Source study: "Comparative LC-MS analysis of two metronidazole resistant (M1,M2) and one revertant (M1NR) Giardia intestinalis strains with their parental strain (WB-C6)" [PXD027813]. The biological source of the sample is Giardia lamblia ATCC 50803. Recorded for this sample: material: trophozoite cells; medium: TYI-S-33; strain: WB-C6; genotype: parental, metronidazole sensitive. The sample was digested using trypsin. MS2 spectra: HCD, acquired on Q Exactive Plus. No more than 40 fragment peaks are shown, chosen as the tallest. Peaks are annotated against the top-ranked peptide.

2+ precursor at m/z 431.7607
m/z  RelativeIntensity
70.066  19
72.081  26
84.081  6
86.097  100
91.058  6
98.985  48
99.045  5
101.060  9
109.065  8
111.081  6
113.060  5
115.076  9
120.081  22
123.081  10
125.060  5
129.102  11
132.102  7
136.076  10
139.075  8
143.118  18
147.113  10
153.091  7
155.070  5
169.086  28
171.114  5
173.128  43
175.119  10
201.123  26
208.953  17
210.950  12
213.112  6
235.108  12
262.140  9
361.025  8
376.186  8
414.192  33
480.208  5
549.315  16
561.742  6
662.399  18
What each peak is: y1 +R 175.119, y4 +NLF 549.315, y5 +I 662.399, b2 +SL 201.123, a2 173.128, imm(L/I) 86.097, imm(F) 120.081
Call: SLINLFR, 55%; else LSLVFQR, 35%
The evidence is split between these peptides.